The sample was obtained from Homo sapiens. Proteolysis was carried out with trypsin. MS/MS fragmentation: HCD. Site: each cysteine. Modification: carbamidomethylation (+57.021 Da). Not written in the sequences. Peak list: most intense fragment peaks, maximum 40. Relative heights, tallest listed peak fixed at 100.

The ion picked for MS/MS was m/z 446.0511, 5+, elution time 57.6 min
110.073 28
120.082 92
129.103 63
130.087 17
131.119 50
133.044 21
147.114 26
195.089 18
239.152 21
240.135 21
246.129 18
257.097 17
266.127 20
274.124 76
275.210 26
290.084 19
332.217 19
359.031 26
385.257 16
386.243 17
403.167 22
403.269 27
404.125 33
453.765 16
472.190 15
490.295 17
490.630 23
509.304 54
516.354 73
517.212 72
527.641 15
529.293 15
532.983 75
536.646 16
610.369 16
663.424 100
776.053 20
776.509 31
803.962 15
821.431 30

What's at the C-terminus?
Lysine, i.e. K.

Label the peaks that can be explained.
147.114,y1
275.210,y2
403.269,y3
516.354,y4
663.424,y5
332.217,y5++
776.509,y6
490.295,y12+++
509.304,y13+++
532.983,y14+++
274.124,b2
403.167,b3
517.212,b4
129.103,y1-H2O
130.087,y1-NH3
385.257,y3-H2O
386.243,y3-NH3
246.129,a2
195.089,int. GH
266.127,int. AGH
290.084,int. CE
404.125,int. CEN
110.073,H immonium
120.082,F immonium
133.044,C(cam) immonium
490.630,y12+++ M+1

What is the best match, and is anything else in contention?
LCENIAGHLKDAQIFIQKK
Assignment confidence: confident, 99%

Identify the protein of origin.
Catalase (CAT, P04040), residues 459 to 477.

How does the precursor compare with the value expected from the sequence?
From the calculated m/z, 446.0471, an error of +9.0 ppm follows.